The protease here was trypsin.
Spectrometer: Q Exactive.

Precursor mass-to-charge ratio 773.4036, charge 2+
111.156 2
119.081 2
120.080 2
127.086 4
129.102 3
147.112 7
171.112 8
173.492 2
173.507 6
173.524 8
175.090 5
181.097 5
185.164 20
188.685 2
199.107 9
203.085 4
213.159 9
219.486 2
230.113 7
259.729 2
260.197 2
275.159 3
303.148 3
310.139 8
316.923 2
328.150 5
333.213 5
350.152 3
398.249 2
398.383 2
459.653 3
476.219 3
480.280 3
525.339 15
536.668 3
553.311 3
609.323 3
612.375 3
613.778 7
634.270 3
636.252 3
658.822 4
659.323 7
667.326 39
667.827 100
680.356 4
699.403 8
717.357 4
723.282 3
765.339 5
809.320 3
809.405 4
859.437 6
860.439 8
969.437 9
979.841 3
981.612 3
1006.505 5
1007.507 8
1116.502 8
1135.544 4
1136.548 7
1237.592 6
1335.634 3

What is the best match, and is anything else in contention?
- LVPTEFC[Carbamidomethyl]SSPPALK (0.99)

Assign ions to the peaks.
{"120.080": "imm F", "129.102": "y1-H2O", "147.112": "y1", "185.164": "a2", "213.159": "b2", "260.197": "y2", "310.139": "int PTE-H2O", "328.150": "int PTE", "525.339": "y5", "612.375": "y6", "667.326": "y12^2+", "699.403": "y7", "859.437": "y8", "1006.505": "y9", "1135.544": "y10"}